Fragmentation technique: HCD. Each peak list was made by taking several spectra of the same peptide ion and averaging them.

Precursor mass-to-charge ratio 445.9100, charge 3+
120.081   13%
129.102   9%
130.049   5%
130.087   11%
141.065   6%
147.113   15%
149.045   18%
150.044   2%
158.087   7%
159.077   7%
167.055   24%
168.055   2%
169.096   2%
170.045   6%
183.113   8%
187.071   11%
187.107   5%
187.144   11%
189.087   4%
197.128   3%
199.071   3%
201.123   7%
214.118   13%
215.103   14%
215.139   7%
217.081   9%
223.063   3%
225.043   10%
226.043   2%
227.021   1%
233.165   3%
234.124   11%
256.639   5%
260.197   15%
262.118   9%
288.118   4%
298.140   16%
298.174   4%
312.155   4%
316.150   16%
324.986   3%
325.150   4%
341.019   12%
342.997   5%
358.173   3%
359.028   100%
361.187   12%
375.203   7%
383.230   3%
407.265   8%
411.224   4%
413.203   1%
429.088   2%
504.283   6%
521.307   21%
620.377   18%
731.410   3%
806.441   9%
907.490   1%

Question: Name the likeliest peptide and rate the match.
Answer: VDTLTGEVNFLK
ID confidence: very high

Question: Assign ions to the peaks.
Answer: 120.081 = immonium F | 129.102 = y1-H2O | 130.087 = y1-NH3 | 147.113 = y1 | 187.107 = a2 | 215.103 = b2 | 260.197 = y2 | 288.118 = internal-TGE | 298.140 = b3-H2O | 316.150 = b3 | 361.187 = internal-VNF | 375.203 = internal-NFL | 407.265 = y3 | 411.224 = b4-H2O | 504.283 = y4-NH3 | 521.307 = y4 | 620.377 = y5 | 731.410 = y6-H2O | 806.441 = y7 | 907.490 = y8